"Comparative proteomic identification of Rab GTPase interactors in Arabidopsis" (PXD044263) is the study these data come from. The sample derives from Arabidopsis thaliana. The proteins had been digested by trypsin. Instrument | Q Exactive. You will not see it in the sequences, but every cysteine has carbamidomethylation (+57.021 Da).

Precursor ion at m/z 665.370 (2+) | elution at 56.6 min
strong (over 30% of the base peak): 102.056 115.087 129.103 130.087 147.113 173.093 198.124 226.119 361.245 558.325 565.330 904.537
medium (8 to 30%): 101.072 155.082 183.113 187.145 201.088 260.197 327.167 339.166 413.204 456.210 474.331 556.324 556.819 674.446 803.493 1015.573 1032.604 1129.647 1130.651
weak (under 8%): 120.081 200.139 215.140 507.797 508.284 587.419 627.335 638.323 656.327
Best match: AEPQTESLLTLK
Match confidence: 99%
Not ruled out: n/a
Modified residues: none
Calculated mass: 1328.7187 Da
Bonds covered: 10 of 11
Specificity: one end was not made by the enzyme
Peaks accounted for:
imm. Q: 101.072
imm. E: 102.056
y1-H2O: 129.103
y1-NH3: 130.087
y1: 147.113
a2: 173.093
LT-CO internal: 187.145
PQ-CO internal: 198.124
b2: 201.088
LT internal: 215.140
PQ internal: 226.119
y2: 260.197
PQT internal: 327.167
y3: 361.245
EPQT internal: 456.210
y4: 474.331
y9-H2O^2: 507.797
y9-NH3^2: 508.284
y10-H2O^2: 556.324
y10-NH3^2: 556.819
y10^2: 565.330
y5: 587.419
PQTESL internal: 656.327
y6: 674.446
y7: 803.493
y8: 904.537
y9-NH3: 1015.573
y9: 1032.604
y10: 1129.647
y10+i: 1130.651